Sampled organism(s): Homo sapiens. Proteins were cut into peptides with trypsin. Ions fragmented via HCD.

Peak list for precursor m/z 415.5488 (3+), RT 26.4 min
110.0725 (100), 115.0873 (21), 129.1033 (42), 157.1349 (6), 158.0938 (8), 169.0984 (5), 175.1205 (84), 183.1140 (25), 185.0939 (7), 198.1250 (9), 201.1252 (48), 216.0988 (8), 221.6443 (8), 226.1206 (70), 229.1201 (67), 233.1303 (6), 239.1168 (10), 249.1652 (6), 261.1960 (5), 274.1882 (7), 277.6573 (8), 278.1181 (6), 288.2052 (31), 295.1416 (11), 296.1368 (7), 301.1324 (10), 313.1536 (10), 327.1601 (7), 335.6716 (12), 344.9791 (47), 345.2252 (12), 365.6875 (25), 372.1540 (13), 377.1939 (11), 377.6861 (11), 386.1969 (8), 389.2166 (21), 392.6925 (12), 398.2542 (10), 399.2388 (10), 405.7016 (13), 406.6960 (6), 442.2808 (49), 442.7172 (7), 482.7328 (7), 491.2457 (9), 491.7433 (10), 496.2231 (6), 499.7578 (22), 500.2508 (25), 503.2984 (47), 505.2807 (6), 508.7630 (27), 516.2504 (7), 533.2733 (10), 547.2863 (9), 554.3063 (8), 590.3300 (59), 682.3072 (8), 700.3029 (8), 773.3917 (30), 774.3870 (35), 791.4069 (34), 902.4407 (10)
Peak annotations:
175.1205 y(1)
288.2052 y(2)
503.2984 y(4)
590.3300 y(5)
791.4069 y(7)
508.7630 y(9)^2
229.1201 b(2)
158.0938 y(1)-NH3
398.2542 y(3)-H2O
399.2388 y(3)-NH3
773.3917 y(7)-H2O
774.3870 y(7)-NH3
902.4407 y(8)-NH3
499.7578 y(9)-H2O^2
500.2508 y(9)-NH3^2
201.1252 a(2)
198.1250 PQ-CO internal
216.0988 QS internal
226.1206 PQ internal
295.1416 PQS-H2O internal
313.1536 PQS internal
Sequences that fit:
- IDPQSNSSQLR (confidence 99%)
PTMs: none
Elemental formula: C50H85N17O20
Source protein: Receptor-type tyrosine-protein phosphatase U (PTPRU, Q92729)
Organism: Homo sapiens
Residues the ladder does not order: I1-D2, P3-Q4, S5-N6, S8-Q9